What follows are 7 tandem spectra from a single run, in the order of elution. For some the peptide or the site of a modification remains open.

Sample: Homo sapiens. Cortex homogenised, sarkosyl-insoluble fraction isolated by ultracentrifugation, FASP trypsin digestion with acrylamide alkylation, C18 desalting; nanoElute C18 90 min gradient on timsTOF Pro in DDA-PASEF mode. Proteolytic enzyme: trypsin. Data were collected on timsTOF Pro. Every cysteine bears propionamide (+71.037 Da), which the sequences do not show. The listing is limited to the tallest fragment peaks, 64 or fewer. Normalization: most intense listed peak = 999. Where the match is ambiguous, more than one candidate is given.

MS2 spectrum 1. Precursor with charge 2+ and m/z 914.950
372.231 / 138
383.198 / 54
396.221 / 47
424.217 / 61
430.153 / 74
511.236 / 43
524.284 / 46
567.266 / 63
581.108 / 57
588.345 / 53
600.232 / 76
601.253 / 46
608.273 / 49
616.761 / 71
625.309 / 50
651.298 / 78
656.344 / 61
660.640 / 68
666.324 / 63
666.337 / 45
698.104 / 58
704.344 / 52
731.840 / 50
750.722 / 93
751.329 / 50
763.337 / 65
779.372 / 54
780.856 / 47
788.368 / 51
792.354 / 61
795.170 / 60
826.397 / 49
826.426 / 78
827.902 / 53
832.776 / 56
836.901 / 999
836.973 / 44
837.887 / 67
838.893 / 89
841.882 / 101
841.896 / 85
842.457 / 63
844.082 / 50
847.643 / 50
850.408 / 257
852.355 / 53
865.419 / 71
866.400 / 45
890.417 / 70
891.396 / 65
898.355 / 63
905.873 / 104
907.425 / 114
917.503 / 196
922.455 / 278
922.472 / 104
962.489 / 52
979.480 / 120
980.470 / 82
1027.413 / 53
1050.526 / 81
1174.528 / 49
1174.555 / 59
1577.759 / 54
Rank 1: VGPP(ox)GPSGNAGPP(ox)GP(ox)P(ox)GPAGK, 20%; else VGPP(ox)GPSGNAGP(ox)P(ox)GPP(ox)GPAGK, 10%
The fragments leave the site open.
Ions assigned under the best match:
372.231 / 138 y4
383.198 / 54 ?
396.221 / 47 ?
424.217 / 61 b5
430.153 / 74 ?
511.236 / 43 ?
524.284 / 46 ?
567.266 / 63 ?
581.108 / 57 ?
588.345 / 53 ?
600.232 / 76 ?
601.253 / 46 ?
608.273 / 49 ?
616.761 / 71 ?
625.309 / 50 ?
651.298 / 78 ?
656.344 / 61 ?
660.640 / 68 ?
666.324 / 63 ?
666.337 / 45 ?
698.104 / 58 ?
704.344 / 52 ?
731.840 / 50 y17 2+
750.722 / 93 ?
751.329 / 50 ?
763.337 / 65 ?
779.372 / 54 b9
780.856 / 47 ?
788.368 / 51 y18 2+
792.354 / 61 ?
795.170 / 60 ?
826.397 / 49 ?
826.426 / 78 ?
827.902 / 53 y19-H2O 2+
832.776 / 56 ?
836.901 / 999 y19 2+
836.973 / 44 ?
837.887 / 67 ?
838.893 / 89 ?
841.882 / 101 ?
841.896 / 85 ?
842.457 / 63 ?
844.082 / 50 ?
847.643 / 50 ?
850.408 / 257 b10
852.355 / 53 ?
865.419 / 71 y20 2+
866.400 / 45 ?
890.417 / 70 b11-NH3
891.396 / 65 ?
898.355 / 63 ?
905.873 / 104 ?
907.425 / 114 b11
917.503 / 196 ?
922.455 / 278 y10
922.472 / 104 ?
962.489 / 52 ?
979.480 / 120 y11
980.470 / 82 ?
1027.413 / 53 ?
1050.526 / 81 y12
1174.528 / 49 ?
1174.555 / 59 b14
1577.759 / 54 ?

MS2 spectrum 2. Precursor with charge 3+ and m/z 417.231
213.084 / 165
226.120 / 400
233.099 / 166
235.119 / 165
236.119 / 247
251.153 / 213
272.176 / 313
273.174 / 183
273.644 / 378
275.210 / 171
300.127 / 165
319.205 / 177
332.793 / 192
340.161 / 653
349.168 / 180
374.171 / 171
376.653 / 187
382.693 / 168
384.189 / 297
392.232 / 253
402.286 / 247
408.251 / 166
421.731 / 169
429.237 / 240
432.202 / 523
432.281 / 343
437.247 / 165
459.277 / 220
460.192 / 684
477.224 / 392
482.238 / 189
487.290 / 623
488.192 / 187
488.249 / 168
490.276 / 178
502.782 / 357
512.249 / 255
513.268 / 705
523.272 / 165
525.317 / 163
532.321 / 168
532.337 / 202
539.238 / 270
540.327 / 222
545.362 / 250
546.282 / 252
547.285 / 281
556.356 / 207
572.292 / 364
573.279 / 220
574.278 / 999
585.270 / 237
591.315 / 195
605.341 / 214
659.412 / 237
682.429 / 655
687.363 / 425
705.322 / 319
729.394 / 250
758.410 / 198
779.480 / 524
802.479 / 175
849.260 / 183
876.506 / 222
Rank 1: MPQNPHIIATK, 60%
Ions assigned:
213.084 / 165 ?
226.120 / 400 ?
233.099 / 166 ?
235.119 / 165 ?
236.119 / 247 ?
251.153 / 213 ?
272.176 / 313 ?
273.174 / 183 ?
273.644 / 378 ?
275.210 / 171 ?
300.127 / 165 ?
319.205 / 177 ?
332.793 / 192 ?
340.161 / 653 ?
349.168 / 180 ?
374.171 / 171 ?
376.653 / 187 ?
382.693 / 168 ?
384.189 / 297 ?
392.232 / 253 ?
402.286 / 247 ?
408.251 / 166 ?
421.731 / 169 ?
429.237 / 240 ?
432.202 / 523 ?
432.281 / 343 y4
437.247 / 165 ?
459.277 / 220 ?
460.192 / 684 ?
477.224 / 392 ?
482.238 / 189 ?
487.290 / 623 ?
488.192 / 187 ?
488.249 / 168 ?
490.276 / 178 ?
502.782 / 357 y9-NH3 2+
512.249 / 255 ?
513.268 / 705 ?
523.272 / 165 ?
525.317 / 163 ?
532.321 / 168 ?
532.337 / 202 ?
539.238 / 270 ?
540.327 / 222 ?
545.362 / 250 y5
546.282 / 252 ?
547.285 / 281 ?
556.356 / 207 ?
572.292 / 364 ?
573.279 / 220 ?
574.278 / 999 ?
585.270 / 237 ?
591.315 / 195 ?
605.341 / 214 ?
659.412 / 237 ?
682.429 / 655 y6
687.363 / 425 ?
705.322 / 319 b6
729.394 / 250 ?
758.410 / 198 ?
779.480 / 524 y7
802.479 / 175 ?
849.260 / 183 ?
876.506 / 222 y8-NH3

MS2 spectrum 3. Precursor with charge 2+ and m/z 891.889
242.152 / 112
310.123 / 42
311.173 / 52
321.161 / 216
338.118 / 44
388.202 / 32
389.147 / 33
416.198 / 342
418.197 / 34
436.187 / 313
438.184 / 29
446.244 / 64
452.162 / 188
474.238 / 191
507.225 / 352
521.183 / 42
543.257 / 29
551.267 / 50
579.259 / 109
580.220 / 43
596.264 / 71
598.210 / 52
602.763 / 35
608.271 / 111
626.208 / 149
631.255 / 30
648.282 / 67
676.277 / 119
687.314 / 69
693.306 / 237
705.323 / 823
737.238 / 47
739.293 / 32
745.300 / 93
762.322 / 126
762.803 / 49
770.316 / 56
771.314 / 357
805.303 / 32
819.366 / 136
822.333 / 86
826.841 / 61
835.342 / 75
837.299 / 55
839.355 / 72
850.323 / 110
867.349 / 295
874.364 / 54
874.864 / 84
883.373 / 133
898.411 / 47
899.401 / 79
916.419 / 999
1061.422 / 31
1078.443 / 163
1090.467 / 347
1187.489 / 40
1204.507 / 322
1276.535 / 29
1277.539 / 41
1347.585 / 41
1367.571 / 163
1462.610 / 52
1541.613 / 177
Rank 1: LQCYNCPNPTADCK, 99%
Organism: Homo sapiens; Termini: one end was not made by the enzyme; Order not fixed by the main ion series: C13-K14
Ions assigned:
242.152 / 112 b2
310.123 / 42 internal-CY-CO
311.173 / 52 ?
321.161 / 216 y2
338.118 / 44 internal-CY
388.202 / 32 a3
389.147 / 33 ?
416.198 / 342 b3
418.197 / 34 ?
436.187 / 313 y3
438.184 / 29 ?
446.244 / 64 ?
452.162 / 188 internal-CYN
474.238 / 191 ?
507.225 / 352 y4
521.183 / 42 ?
543.257 / 29 ?
551.267 / 50 a4
579.259 / 109 b4
580.220 / 43 internal-QCYN
596.264 / 71 internal-PNPTAD
598.210 / 52 ?
602.763 / 35 y10 2+
608.271 / 111 y5
626.208 / 149 internal-CYNC
631.255 / 30 ?
648.282 / 67 ?
676.277 / 119 b5-NH3
687.314 / 69 y6-H2O
693.306 / 237 b5
705.323 / 823 y6
737.238 / 47 ?
739.293 / 32 ?
745.300 / 93 ?
762.322 / 126 ?
762.803 / 49 y12-NH3 2+
770.316 / 56 ?
771.314 / 357 y12 2+
805.303 / 32 ?
819.366 / 136 y7
822.333 / 86 ?
826.841 / 61 ?
835.342 / 75 y13 2+
837.299 / 55 ?
839.355 / 72 a6
850.323 / 110 b6-NH3
867.349 / 295 b6
874.364 / 54 ?
874.864 / 84 ?
883.373 / 133 precursor-NH3 2+
898.411 / 47 y8-H2O
899.401 / 79 y8-NH3
916.419 / 999 y8
1061.422 / 31 b8-NH3
1078.443 / 163 b8
1090.467 / 347 y9
1187.489 / 40 y10-NH3
1204.507 / 322 y10
1276.535 / 29 b10
1277.539 / 41 b10 iso1
1347.585 / 41 b11
1367.571 / 163 y11
1462.610 / 52 b12
1541.613 / 177 y12

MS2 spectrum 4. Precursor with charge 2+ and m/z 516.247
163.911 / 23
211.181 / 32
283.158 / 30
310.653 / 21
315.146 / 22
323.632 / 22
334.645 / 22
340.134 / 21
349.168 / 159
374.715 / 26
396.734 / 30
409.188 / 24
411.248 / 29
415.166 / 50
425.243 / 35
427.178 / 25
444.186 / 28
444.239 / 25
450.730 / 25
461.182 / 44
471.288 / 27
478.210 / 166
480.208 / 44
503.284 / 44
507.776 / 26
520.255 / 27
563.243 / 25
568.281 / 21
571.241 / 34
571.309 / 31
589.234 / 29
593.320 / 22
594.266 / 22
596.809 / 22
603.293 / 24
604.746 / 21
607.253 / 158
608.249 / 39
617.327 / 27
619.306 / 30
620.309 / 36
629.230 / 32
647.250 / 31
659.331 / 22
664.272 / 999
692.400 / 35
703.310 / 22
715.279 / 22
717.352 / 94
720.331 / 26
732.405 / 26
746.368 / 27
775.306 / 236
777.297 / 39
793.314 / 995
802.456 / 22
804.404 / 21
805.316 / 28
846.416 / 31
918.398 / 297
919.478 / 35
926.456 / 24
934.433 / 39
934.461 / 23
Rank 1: PGMENVQEK, 70%
Ions assigned:
163.911 / 23 ?
211.181 / 32 ?
283.158 / 30 ?
310.653 / 21 ?
315.146 / 22 ?
323.632 / 22 ?
334.645 / 22 ?
340.134 / 21 ?
349.168 / 159 ?
374.715 / 26 ?
396.734 / 30 ?
409.188 / 24 ?
411.248 / 29 ?
415.166 / 50 b4
425.243 / 35 ?
427.178 / 25 ?
444.186 / 28 ?
444.239 / 25 ?
450.730 / 25 ?
461.182 / 44 ?
471.288 / 27 ?
478.210 / 166 ?
480.208 / 44 ?
503.284 / 44 y4
507.776 / 26 ?
520.255 / 27 ?
563.243 / 25 ?
568.281 / 21 ?
571.241 / 34 ?
571.309 / 31 ?
589.234 / 29 ?
593.320 / 22 ?
594.266 / 22 ?
596.809 / 22 ?
603.293 / 24 ?
604.746 / 21 ?
607.253 / 158 ?
608.249 / 39 ?
617.327 / 27 y5
619.306 / 30 ?
620.309 / 36 ?
629.230 / 32 ?
647.250 / 31 ?
659.331 / 22 ?
664.272 / 999 ?
692.400 / 35 ?
703.310 / 22 ?
715.279 / 22 ?
717.352 / 94 ?
720.331 / 26 ?
732.405 / 26 ?
746.368 / 27 y6
775.306 / 236 ?
777.297 / 39 ?
793.314 / 995 ?
802.456 / 22 ?
804.404 / 21 ?
805.316 / 28 ?
846.416 / 31 ?
918.398 / 297 ?
919.478 / 35 ?
926.456 / 24 ?
934.433 / 39 y8
934.461 / 23 ?

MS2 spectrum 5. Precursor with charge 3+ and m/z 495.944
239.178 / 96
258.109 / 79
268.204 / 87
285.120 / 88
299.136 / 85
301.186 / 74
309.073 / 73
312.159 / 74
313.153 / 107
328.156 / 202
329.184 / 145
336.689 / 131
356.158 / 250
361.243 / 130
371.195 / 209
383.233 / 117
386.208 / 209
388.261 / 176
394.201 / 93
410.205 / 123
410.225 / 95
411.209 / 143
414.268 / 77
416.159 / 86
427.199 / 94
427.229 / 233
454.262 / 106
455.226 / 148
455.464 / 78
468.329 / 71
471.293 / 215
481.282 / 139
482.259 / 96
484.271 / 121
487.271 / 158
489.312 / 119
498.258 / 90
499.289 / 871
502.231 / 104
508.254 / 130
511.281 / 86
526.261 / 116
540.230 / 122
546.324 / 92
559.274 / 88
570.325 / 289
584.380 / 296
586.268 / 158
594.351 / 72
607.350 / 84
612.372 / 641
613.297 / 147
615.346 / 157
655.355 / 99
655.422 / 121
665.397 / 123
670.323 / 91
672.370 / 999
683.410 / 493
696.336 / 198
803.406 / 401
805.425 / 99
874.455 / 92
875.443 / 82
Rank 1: KAEIGIAMGS(-h2o)GTAVAK, 75%; else KAEIGIAMGSGT(-h2o)AVAK, 15%
The fragments leave the site open.
Ions assigned under the best match:
239.178 / 96 ?
258.109 / 79 ?
268.204 / 87 ?
285.120 / 88 internal-GS(-h2o)GT
299.136 / 85 internal-S(-h2o)GTA
301.186 / 74 a3
309.073 / 73 ?
312.159 / 74 b3-NH3
313.153 / 107 ?
328.156 / 202 ?
329.184 / 145 b3
336.689 / 131 y8 2+
356.158 / 250 ?
361.243 / 130 ?
371.195 / 209 internal-AEIG
383.233 / 117 ?
386.208 / 209 ?
388.261 / 176 y4
394.201 / 93 ?
410.205 / 123 ?
410.225 / 95 ?
411.209 / 143 ?
414.268 / 77 ?
416.159 / 86 ?
427.199 / 94 ?
427.229 / 233 b9-H2O 2+
454.262 / 106 ?
455.226 / 148 ?
455.464 / 78 ?
468.329 / 71 ?
471.293 / 215 y5-H2O
481.282 / 139 b5-H2O
482.259 / 96 b5-NH3
484.271 / 121 ?
487.271 / 158 ?
489.312 / 119 y5
498.258 / 90 ?
499.289 / 871 b5
502.231 / 104 ?
508.254 / 130 ?
511.281 / 86 ?
526.261 / 116 ?
540.230 / 122 ?
546.324 / 92 y6
559.274 / 88 ?
570.325 / 289 y13-H2O 2+
584.380 / 296 a6
586.268 / 158 ?
594.351 / 72 ?
607.350 / 84 ?
612.372 / 641 b6
613.297 / 147 ?
615.346 / 157 y7
655.355 / 99 ?
655.422 / 121 ?
665.397 / 123 b7-H2O
670.323 / 91 ?
672.370 / 999 y8
683.410 / 493 b7
696.336 / 198 ?
803.406 / 401 y9
805.425 / 99 ?
874.455 / 92 y10
875.443 / 82 ?

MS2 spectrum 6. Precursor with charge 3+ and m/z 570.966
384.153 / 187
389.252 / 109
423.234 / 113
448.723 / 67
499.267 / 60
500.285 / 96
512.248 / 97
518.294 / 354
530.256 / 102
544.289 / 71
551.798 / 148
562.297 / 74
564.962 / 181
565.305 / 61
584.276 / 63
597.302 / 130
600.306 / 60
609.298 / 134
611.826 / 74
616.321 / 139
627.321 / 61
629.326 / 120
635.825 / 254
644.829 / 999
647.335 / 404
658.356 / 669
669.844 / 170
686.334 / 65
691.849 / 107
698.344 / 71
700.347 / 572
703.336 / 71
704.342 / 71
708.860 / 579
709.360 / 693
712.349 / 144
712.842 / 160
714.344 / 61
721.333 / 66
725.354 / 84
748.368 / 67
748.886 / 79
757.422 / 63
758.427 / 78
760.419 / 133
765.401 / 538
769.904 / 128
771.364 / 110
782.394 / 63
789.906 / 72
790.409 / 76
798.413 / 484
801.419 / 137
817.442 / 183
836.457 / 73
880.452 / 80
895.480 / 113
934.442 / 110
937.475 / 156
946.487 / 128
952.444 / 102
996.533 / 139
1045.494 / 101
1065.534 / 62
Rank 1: no reliable match

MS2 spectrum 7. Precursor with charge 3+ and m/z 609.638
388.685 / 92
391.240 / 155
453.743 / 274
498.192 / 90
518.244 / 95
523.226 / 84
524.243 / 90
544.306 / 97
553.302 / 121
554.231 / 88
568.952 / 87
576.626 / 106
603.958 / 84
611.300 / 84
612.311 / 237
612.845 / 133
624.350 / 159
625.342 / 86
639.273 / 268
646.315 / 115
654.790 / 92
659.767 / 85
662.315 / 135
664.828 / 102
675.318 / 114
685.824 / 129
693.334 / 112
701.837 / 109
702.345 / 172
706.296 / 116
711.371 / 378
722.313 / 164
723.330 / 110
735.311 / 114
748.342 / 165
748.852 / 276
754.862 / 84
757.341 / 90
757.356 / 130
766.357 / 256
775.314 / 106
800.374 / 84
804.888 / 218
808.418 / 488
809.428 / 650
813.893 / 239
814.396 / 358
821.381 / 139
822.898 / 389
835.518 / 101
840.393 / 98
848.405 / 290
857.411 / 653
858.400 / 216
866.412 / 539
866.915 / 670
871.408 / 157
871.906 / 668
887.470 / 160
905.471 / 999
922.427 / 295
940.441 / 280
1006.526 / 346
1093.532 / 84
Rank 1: LS(-h2o)LEGDHSTPPSAYGSVK, 70%; else LSLE(-h2o)GDHSTPPSAYGSVK, 15%
The fragments leave the site open.
Ions assigned under the best match:
388.685 / 92 ?
391.240 / 155 ?
453.743 / 274 ?
498.192 / 90 ?
518.244 / 95 ?
523.226 / 84 ?
524.243 / 90 ?
544.306 / 97 ?
553.302 / 121 y5
554.231 / 88 ?
568.952 / 87 ?
576.626 / 106 ?
603.958 / 84 precursor-NH3 3+
611.300 / 84 ?
612.311 / 237 ?
612.845 / 133 ?
624.350 / 159 ?
625.342 / 86 ?
639.273 / 268 ?
646.315 / 115 ?
654.790 / 92 ?
659.767 / 85 ?
662.315 / 135 ?
664.828 / 102 ?
675.318 / 114 ?
685.824 / 129 ?
693.334 / 112 ?
701.837 / 109 y14 2+
702.345 / 172 y14 2+ iso1
706.296 / 116 ?
711.371 / 378 y7
722.313 / 164 ?
723.330 / 110 ?
735.311 / 114 ?
748.342 / 165 ?
748.852 / 276 ?
754.862 / 84 ?
757.341 / 90 ?
757.356 / 130 y15-H2O 2+
766.357 / 256 y15 2+
775.314 / 106 ?
800.374 / 84 ?
804.888 / 218 ?
808.418 / 488 y8
809.428 / 650 ?
813.893 / 239 y16-H2O 2+
814.396 / 358 y16-NH3 2+
821.381 / 139 b8
822.898 / 389 y16 2+
835.518 / 101 ?
840.393 / 98 ?
848.405 / 290 y17-H2O 2+
857.411 / 653 y17 2+
858.400 / 216 ?
866.412 / 539 ?
866.915 / 670 ?
871.408 / 157 ?
871.906 / 668 ?
887.470 / 160 y9-H2O
905.471 / 999 y9
922.427 / 295 b9
940.441 / 280 ?
1006.526 / 346 y10
1093.532 / 84 ?